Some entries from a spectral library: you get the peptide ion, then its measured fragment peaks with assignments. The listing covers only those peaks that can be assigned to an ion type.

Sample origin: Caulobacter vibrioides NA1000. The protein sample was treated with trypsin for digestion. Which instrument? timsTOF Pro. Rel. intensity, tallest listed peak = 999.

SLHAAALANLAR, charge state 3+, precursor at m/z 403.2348
229.13 : 80 y2-NH3; 246.15 : 52 y2;
299.17 : 178 internal LAN; 320.17 : 244 b3-H2O;
322.19 : 55 internal LHA; 338.18 : 331 b3;
351.18 : 108 internal HAAA; 359.24 : 217 y3;
391.21 : 114 b4-H2O; 409.22 : 456 b4;
452.26 : 152 a5; 455.27 : 67 y4-H2O;
456.26 : 273 y4-NH3; 473.28 : 999 y4;
480.26 : 641 b5; 523.30 : 127 a6;
527.29 : 325 y5-NH3; 533.29 : 158 b6-H2O;
544.32 : 623 y5; 551.29 : 749 b6;
657.40 : 85 y6; 664.38 : 263 b7
Estimated probability: 0.99